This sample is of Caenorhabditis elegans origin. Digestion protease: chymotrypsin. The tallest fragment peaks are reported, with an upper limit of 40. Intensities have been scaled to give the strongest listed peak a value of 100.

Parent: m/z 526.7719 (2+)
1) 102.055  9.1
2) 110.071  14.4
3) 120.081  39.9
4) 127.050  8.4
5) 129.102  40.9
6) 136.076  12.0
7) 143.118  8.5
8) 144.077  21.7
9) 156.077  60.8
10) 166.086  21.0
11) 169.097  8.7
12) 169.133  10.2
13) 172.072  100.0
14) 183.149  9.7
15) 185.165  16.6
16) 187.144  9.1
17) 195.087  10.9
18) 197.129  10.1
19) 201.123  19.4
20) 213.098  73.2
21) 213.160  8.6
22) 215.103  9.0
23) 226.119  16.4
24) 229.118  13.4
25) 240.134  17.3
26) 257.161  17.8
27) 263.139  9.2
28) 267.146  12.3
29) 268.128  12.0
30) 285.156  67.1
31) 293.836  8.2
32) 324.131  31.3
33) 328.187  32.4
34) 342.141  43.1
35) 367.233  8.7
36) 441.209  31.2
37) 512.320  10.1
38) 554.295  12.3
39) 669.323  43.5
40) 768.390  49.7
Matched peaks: 156.077 = y1; 213.098 = y2; 342.141 = y3; 441.209 = y4; 554.295 = y5; 669.323 = y6; 768.390 = y7; 172.072 = b2; 285.156 = b3; 195.087 = y2-18; 324.131 = y3-18; 267.146 = b3-18; 268.128 = b3-17; 144.077 = a2; 257.161 = a3; 185.165 = internal IV-28; 201.123 = internal DL-28; 213.160 = internal IV; 215.103 = internal VD; 229.118 = internal DL; 328.187 = internal IVD; 102.055 = immonium E; 110.071 = immonium H
ID: NGIVDLVEGH
Probability correct: 99%
Molecular formula: C45H73N13O16
Calculated monoisotopic mass: 1051.5298 Da
Mass error: -0.5 ppm
Bonds covered: 8 of 9
From protein: Elongation factor G, mitochondrial (gfm-1, Q9XV52)
Residues: 210-219
Taxon: Caenorhabditis elegans
Specificity: one end was not made by the enzyme